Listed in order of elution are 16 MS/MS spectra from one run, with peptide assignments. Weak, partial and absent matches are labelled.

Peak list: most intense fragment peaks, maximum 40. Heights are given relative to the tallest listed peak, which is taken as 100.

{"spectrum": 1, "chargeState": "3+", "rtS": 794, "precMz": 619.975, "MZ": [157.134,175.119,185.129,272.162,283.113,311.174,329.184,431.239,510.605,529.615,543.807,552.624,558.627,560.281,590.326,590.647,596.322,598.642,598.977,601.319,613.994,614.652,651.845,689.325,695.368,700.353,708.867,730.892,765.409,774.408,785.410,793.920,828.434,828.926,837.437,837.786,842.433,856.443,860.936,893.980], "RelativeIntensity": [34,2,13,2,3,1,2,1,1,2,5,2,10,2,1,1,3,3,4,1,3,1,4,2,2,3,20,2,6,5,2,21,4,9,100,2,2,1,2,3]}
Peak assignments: 283.113 -> a2 | 598.642 -> prec-64^3 | 598.977 -> prec-64^3+i | 695.368 -> y12^2 | 730.892 -> y13^2 | 765.409 -> y14-18^2 | 774.408 -> y14^2
Suggested sequence: M(+15.99)YSATLEQVKRDSGEK, probability 60%
Apparently also in the isolation window: ALSGINTDRLKEEQQR/3 at m/z 620.00, with 175.119 -> y1 | 185.129 -> b2 | 272.162 -> b3 | 329.184 -> b4 | 431.239 -> y3 | 560.281 -> y4 | 689.325 -> y5

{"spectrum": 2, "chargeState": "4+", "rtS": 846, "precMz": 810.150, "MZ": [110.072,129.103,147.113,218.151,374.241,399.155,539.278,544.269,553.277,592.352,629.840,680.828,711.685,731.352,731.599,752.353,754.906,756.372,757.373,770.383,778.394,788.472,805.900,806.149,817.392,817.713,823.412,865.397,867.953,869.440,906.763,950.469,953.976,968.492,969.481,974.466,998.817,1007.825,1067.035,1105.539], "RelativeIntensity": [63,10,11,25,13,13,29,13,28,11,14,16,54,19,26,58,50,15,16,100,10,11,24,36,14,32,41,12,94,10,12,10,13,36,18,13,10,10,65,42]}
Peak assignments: 110.072 -> imm(H) | 129.103 -> y1-18 | 147.113 -> y1 | 218.151 -> y2 | 374.241 -> y4 | 399.155 -> internal-PEGD | 544.269 -> b11-18^2 | 553.277 -> b11^2 | 592.352 -> y6 | 711.685 -> y21^3 | 752.353 -> b15^2 | 754.906 -> y15^2 | 757.373 -> y22^3 | 770.383 -> b8 | 788.472 -> y8 | 805.900 -> prec-17^4 | 806.149 -> prec-17^4+i | 823.412 -> y24^3 | 865.397 -> b17^2 | 867.953 -> y17^2 | 950.469 -> b10-18 | 953.976 -> y19^2 | 968.492 -> b10 | 974.466 -> b29^3 | 1067.035 -> y21^2 | 1105.539 -> b11
Suggested sequence: AAAGERVDPTHPEGDPEPGGRSEHPVAFGVAK, probability 90%
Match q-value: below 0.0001
Protein match: Glycosyl transferase group 1 (DEACI_0249, A0A8S0VVJ3)
Species: Acididesulfobacillus acetoxydans

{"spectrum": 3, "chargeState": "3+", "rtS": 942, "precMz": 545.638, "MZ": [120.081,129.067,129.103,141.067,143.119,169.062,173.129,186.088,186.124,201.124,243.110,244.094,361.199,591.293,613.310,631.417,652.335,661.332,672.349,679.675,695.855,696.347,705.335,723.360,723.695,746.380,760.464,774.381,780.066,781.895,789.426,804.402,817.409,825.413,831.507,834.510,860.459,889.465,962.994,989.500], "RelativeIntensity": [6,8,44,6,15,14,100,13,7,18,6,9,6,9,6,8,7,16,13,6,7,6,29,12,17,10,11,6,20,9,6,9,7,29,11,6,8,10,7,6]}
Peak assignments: 120.081 -> imm(F) | 129.103 -> y1-18 | 591.293 -> b5 | 631.417 -> y6 | 705.335 -> b6 | 760.464 -> y7 | 804.402 -> b7 | 831.507 -> y8
Suggested sequence: RFTGENVAETVGKVK, probability 90%
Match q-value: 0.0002
Protein match: Flagellar biosynthesis protein FlhF (DEACI_0254, A0A8S0WHW0)
Species: Acididesulfobacillus acetoxydans

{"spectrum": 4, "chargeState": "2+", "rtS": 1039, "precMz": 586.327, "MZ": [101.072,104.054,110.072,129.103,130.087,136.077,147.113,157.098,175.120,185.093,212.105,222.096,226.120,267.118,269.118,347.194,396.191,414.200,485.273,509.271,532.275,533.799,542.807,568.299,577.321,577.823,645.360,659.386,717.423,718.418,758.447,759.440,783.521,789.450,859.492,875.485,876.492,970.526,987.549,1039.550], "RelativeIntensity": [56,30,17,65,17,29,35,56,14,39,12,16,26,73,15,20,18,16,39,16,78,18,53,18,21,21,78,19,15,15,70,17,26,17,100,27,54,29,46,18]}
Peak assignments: 101.072 -> imm(Q) | 129.103 -> y1-18 | 130.087 -> y1-17 | 147.113 -> y1 | 157.098 -> a2 | 185.093 -> b2 | 226.120 -> internal-PQ | 347.194 -> y3 | 396.191 -> b4-18 | 414.200 -> b4 | 485.273 -> y9-18^2 | 509.271 -> b5-18 | 532.275 -> y5 | 533.799 -> y10-18^2 | 542.807 -> y10^2 | 577.321 -> prec-18^2 | 577.823 -> prec-18^2+i | 645.360 -> y6 | 758.447 -> y7 | 859.492 -> y8 | 970.526 -> y9-17 | 987.549 -> y9
Suggested sequence: SPQTLLGQAEK, probability 90%
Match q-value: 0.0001
Protein match: Radical SAM domain protein (DEACI_0050, A0A8S0W1K2)
Species: Acididesulfobacillus acetoxydans

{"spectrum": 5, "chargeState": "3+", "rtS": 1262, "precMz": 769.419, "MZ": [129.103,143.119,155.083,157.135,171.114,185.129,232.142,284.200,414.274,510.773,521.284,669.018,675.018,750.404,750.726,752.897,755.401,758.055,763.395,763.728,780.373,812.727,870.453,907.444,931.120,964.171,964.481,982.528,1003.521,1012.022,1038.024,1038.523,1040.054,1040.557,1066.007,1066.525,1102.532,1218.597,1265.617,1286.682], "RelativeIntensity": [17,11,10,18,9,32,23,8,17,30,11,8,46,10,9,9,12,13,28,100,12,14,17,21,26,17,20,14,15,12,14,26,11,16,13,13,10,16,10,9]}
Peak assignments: 232.142 -> y2 | 510.773 -> y9^2 | 750.404 -> b14^2 | 763.395 -> prec-18^3 | 763.728 -> prec-17^3 | 982.528 -> y18^2 | 1003.521 -> y9-17 | 1038.024 -> b19^2 | 1038.523 -> b19^2+i | 1040.054 -> y19^2 | 1040.557 -> y19^2+i | 1265.617 -> y11-17 | 1286.682 -> b12
Suggested sequence: ARDKGIGQVVFDRGGNIYQGR, probability 90%
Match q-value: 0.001
Protein match: Large ribosomal subunit protein uL18 (rplR, A0A8S0XVA5)
Species: Acididesulfobacillus acetoxydans

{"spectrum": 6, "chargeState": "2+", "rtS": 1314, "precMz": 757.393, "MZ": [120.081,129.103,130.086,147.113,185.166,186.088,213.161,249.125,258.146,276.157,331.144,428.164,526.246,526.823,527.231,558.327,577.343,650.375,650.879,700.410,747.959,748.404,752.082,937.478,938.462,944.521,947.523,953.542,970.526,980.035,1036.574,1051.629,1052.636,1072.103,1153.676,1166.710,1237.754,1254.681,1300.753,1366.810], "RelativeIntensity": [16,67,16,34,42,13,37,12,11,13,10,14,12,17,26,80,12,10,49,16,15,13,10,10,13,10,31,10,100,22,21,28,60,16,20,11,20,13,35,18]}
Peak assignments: 129.103 -> y1-18 | 130.086 -> y1-17 | 147.113 -> y1 | 258.146 -> internal-GTV | 331.144 -> b3 | 428.164 -> b4-17 | 526.246 -> b5-18 | 527.231 -> b5-17 | 558.327 -> y6 | 970.526 -> y10 | 1254.681 -> y13
Suggested sequence: QMANVPSLDPGGTVK, probability 90%
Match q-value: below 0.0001
Protein match: Uncharacterized protein (DEACI_2526, A0A8S0XC10)
Species: Acididesulfobacillus acetoxydans

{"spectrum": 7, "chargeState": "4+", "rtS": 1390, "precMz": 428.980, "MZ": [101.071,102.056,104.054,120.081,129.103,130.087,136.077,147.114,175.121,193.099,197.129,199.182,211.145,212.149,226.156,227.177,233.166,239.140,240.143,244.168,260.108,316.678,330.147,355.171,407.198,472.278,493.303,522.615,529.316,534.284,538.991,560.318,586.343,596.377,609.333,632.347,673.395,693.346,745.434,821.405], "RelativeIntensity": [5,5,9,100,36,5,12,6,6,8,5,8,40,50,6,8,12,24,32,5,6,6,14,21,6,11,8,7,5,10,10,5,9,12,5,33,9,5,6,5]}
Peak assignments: 101.071 -> imm(Q) | 102.056 -> imm(E) | 104.054 -> imm(M) | 120.081 -> imm(F) | 129.103 -> y1-18 | 130.087 -> y1-17 | 136.077 -> imm(Y) | 147.114 -> y1 | 316.678 -> y5^2 | 407.198 -> y3 | 522.615 -> y13^3 | 609.333 -> y10^2 | 632.347 -> y5 | 745.434 -> y6
Suggested sequence: FGYKNVMQIPKMEK, probability 90%
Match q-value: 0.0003
Protein match: Large ribosomal subunit protein uL5 (rplE, A0A8S0VVW0)
Species: Acididesulfobacillus acetoxydans

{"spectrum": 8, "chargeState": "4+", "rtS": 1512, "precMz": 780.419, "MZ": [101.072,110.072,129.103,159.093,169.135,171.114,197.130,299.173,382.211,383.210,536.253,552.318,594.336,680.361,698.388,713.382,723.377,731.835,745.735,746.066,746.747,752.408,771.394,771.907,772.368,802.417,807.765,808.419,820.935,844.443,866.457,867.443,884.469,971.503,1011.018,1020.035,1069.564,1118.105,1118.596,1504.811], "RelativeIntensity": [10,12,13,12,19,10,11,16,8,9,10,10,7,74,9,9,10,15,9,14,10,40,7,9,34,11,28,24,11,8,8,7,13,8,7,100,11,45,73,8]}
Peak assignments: 101.072 -> imm(Q) | 110.072 -> imm(H) | 159.093 -> imm(W) | 169.135 -> internal-PV-28 | 171.114 -> b2 | 197.130 -> internal-PV | 299.173 -> internal-QGL | 382.211 -> b4-18 | 383.210 -> internal-WPV | 536.253 -> internal-PTAEH | 552.318 -> b6-18 | 594.336 -> y5 | 680.361 -> y18^3 | 698.388 -> b7 | 713.382 -> y19^3 | 723.377 -> y6 | 745.735 -> y20^3 | 746.066 -> y20^3+i | 752.408 -> y13^2 | 807.765 -> y21^3 | 808.419 -> b15^2 | 820.935 -> y14^2 | 866.457 -> b8-18 | 867.443 -> b8-17 | 884.469 -> b8 | 971.503 -> y17^2 | 1011.018 -> y18-18^2 | 1020.035 -> y18^2 | 1069.564 -> y19^2 | 1118.105 -> y20^2
Suggested sequence: LGTQGLQWPVPTAEHPGTKFLHEGKFSR, probability 90%
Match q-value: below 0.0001
Protein match: Formate dehydrogenase (DEACI_0613, A0A8S0WMR2)
Species: Acididesulfobacillus acetoxydans

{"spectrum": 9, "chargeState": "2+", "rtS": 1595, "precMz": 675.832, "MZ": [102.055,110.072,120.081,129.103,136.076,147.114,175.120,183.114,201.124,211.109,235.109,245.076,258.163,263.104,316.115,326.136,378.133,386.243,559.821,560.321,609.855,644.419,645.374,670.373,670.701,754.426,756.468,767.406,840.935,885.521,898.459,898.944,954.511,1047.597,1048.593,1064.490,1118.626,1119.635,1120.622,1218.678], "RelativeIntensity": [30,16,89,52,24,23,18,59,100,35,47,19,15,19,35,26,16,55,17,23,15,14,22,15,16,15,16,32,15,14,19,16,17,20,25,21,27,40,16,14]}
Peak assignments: 102.055 -> a1 | 120.081 -> imm(F) | 129.103 -> y1-18 | 147.114 -> y1
Suggested sequence: EAANIANMFAGNK, probability 60%

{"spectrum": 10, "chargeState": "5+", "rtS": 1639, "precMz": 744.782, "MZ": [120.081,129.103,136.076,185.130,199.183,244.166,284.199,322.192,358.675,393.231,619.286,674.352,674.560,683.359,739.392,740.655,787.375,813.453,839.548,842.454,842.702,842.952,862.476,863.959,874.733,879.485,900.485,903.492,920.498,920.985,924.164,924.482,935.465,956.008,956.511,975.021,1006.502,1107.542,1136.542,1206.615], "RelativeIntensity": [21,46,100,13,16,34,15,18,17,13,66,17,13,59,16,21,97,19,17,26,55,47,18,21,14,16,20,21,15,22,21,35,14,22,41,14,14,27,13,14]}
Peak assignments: 120.081 -> imm(F) | 129.103 -> y1-18 | 136.076 -> imm(Y) | 244.166 -> y2 | 358.675 -> b6^2 | 619.286 -> b5 | 787.375 -> b7 | 813.453 -> y15-17^2 | 839.548 -> y8 | 900.485 -> y24^3 | 924.164 -> y25^3 | 1107.542 -> b29^3
Suggested sequence: RFEADPAYADFATM(+15.99)M(+15.99)VKTHLSLTHDPTLKGVPK, probability 90%
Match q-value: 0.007
Protein match: Formate--tetrahydrofolate ligase (fhs, A0A8S0VVP6)
Species: Acididesulfobacillus acetoxydans

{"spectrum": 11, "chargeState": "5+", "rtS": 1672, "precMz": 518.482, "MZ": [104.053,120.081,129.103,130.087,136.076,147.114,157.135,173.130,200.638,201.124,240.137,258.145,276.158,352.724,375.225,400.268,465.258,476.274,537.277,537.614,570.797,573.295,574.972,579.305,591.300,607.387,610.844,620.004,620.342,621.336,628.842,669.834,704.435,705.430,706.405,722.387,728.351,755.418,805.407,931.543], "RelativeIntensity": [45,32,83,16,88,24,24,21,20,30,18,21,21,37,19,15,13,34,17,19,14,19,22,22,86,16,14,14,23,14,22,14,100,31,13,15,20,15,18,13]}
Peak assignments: 104.053 -> imm(M) | 129.103 -> y1-18 | 130.087 -> y1-17 | 136.076 -> imm(Y) | 147.114 -> y1 | 258.145 -> y2-18 | 276.158 -> y2 | 375.225 -> y3 | 476.274 -> y4 | 573.295 -> y5-18 | 591.300 -> y5 | 728.351 -> b7
Suggested sequence: MEKGPANPEVKEKVLAYLDTVEK, probability 90%
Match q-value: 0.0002
Protein match: MarR-type HTH domain (DEACI_0670, A0A8S0WW30)
Species: Acididesulfobacillus acetoxydans

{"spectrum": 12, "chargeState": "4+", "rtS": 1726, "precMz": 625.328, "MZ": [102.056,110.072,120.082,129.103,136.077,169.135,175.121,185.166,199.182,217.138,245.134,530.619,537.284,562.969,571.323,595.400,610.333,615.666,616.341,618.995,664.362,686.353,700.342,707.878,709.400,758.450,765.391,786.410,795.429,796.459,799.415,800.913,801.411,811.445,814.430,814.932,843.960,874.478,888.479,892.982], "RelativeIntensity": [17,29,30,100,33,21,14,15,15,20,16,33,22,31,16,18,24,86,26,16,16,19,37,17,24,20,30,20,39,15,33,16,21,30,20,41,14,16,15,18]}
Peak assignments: 120.082 -> imm(F) | 136.077 -> imm(Y) | 175.121 -> y1 | 537.284 -> y4 | 700.342 -> y5 | 799.415 -> y6 | 800.913 -> b15^2 | 801.411 -> b15^2+i
Suggested sequence: KGIKFQNGDPLTADDVVYTFNR, probability 60%

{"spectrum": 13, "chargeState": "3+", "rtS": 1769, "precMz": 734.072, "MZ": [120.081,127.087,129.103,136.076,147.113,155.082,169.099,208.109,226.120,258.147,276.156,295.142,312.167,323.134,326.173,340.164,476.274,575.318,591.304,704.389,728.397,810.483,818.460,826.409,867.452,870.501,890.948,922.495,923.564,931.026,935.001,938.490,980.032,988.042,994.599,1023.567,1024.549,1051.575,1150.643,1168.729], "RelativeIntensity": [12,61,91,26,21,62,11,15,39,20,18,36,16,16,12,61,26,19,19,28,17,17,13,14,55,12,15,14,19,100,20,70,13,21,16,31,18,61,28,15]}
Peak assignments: 127.087 -> a2 | 129.103 -> y1-18 | 136.076 -> imm(Y) | 147.113 -> y1 | 155.082 -> b2 | 169.099 -> internal-PA | 208.109 -> b3-18 | 226.120 -> b3 | 258.147 -> y2-18 | 276.156 -> y2 | 312.167 -> a4 | 323.134 -> b4-17 | 326.173 -> internal-PEV | 340.164 -> b4 | 476.274 -> y4 | 575.318 -> b11^2 | 591.304 -> y5 | 704.389 -> y6 | 728.397 -> prec-17^3 | 867.452 -> y7 | 931.026 -> y16^2 | 938.490 -> y8 | 988.042 -> y17^2 | 1023.567 -> y18^2 | 1051.575 -> y9 | 1150.643 -> y10
Suggested sequence: GPANPEVKEKVLAYLDTVEK, probability 99%
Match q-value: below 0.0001
Protein match: MarR-type HTH domain (DEACI_0670, A0A8S0WW30)
Species: Acididesulfobacillus acetoxydans

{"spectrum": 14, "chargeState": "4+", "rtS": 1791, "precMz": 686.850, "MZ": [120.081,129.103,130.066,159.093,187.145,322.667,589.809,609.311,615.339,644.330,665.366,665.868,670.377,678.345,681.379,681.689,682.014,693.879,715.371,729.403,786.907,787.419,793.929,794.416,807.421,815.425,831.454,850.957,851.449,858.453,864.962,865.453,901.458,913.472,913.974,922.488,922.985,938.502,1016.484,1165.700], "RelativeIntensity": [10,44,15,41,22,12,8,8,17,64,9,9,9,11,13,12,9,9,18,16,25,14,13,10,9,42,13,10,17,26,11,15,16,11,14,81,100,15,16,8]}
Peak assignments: 129.103 -> y1-18 | 159.093 -> imm(W) | 322.667 -> y6^2 | 644.330 -> y6 | 665.366 -> b11^2 | 665.868 -> b11^2+i | 693.879 -> b12^2 | 715.371 -> y7 | 729.403 -> b13^2 | 786.907 -> b14^2 | 815.425 -> b15^2 | 864.962 -> b16^2 | 901.458 -> y8 | 913.472 -> b17-18^2 | 913.974 -> b17-17^2 | 922.488 -> b17^2 | 922.985 -> b17^2+i | 1016.484 -> y9
Suggested sequence: QRVDLVAREVYGADGVDWAPEAEAK, probability 90%
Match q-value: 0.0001
Protein match: Formate--tetrahydrofolate ligase (fhs, A0A8S0VVP6)
Species: Acididesulfobacillus acetoxydans

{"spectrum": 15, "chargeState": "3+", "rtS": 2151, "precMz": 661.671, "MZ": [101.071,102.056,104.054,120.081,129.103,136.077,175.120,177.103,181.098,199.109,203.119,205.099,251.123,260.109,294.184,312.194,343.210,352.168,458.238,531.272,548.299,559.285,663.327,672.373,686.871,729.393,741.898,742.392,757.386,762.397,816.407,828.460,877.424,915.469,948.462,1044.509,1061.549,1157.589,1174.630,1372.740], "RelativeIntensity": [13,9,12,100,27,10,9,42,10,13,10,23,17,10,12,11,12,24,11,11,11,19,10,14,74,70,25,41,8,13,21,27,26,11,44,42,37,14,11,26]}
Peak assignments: 101.071 -> imm(Q) | 104.054 -> imm(M) | 120.081 -> imm(F) | 175.120 -> y1 | 177.103 -> a2 | 181.098 -> internal-PT-18 | 199.109 -> internal-PT | 205.099 -> b2 | 260.109 -> internal-MQ | 294.184 -> internal-PTI-18 | 312.194 -> internal-PTI | 352.168 -> b3 | 531.272 -> y9^2 | 548.299 -> y4 | 663.327 -> y5 | 686.871 -> y12^2 | 741.898 -> y13-18^2 | 742.392 -> y13-17^2 | 762.397 -> y6 | 877.424 -> y7 | 948.462 -> y8 | 1061.549 -> y9 | 1174.630 -> y10 | 1372.740 -> y12
Suggested sequence: GFFMQPTILADVDNKMR, probability 99%
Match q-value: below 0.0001
Protein match: Aldehyde dehydrogenase B (DEACI_0771, A0A8S0WW96)
Species: Acididesulfobacillus acetoxydans

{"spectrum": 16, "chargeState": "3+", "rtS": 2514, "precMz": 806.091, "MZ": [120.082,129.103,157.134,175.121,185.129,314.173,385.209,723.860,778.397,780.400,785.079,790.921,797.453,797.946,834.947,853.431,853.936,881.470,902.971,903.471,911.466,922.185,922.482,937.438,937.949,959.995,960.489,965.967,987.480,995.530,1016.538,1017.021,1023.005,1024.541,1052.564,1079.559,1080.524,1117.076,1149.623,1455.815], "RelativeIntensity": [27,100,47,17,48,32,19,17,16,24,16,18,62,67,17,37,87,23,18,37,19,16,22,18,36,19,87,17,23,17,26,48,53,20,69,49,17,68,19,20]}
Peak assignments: 120.082 -> imm(F) | 157.134 -> a2 | 185.129 -> b2 | 314.173 -> b3 | 385.209 -> b4 | 853.431 -> y16^2 | 902.971 -> y17^2 | 903.471 -> y17^2+i | 959.995 -> y18^2 | 1016.538 -> y19^2
Suggested sequence: ALEALNVFLAESGLRAGERDDLG, probability 90%
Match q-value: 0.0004
Protein match: Methylenetetrahydrofolate--tRNA-(uracil-5-)-methyltransferase TrmFO (trmFO, A0A8S0X6I7)
Species: Acididesulfobacillus acetoxydans

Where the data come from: The biological source of the sample is Acididesulfobacillus acetoxydans. Acididesulfobacillus acetoxydans, an acidophilic sulfate reducer, was grown with nitrate or sulfate as electron acceptor to find enzymes of dissimilatory nitrate reduction to ammonium. Comparative proteomics of four biological replicates per condition was performed. The sample: strain: DSM 29876; material: cells; medium: anoxic basal medium with glycerol and yeast extract; time: mid-exponential phase; treatment: sulfate as electron acceptor (20 mM sulfate). The proteins underwent trypsin digestion. Instrument: Orbitrap Exploris 480 (fragmentation by HCD).